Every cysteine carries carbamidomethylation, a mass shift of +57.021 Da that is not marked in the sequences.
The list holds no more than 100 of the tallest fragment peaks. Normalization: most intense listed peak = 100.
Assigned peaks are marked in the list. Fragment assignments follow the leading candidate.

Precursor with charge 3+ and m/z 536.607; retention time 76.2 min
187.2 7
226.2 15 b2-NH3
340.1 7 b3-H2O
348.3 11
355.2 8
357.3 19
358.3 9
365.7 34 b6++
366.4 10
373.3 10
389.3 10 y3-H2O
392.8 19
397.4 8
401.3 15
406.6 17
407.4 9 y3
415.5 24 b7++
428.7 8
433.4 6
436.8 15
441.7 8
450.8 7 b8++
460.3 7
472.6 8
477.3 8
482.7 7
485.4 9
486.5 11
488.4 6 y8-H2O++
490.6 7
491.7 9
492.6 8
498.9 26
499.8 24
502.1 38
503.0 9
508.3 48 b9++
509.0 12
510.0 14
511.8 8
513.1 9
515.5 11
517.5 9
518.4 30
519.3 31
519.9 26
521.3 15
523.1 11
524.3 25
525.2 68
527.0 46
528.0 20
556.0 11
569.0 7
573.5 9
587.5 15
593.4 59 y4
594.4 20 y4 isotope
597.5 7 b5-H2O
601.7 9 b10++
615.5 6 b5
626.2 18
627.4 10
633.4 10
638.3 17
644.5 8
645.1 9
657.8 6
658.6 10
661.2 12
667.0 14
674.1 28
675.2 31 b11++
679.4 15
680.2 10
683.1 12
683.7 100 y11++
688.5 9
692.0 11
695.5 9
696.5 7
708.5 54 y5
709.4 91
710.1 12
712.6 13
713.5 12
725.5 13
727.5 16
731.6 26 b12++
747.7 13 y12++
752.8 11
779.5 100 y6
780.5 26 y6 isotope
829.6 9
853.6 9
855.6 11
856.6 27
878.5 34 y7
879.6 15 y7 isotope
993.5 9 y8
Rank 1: NKDKEDVADWFIK (prob. 99%)
PTMs: none; Molecular formula: C73H110N18O23; Bond coverage: 10 of 12

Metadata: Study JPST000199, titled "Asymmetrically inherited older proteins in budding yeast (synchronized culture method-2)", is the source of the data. Sample from Saccharomyces cerevisiae. Digestion was done with trypsin. Data were collected on LTQ Orbitrap. MS2 resolution: low (0.5 m/z tolerance).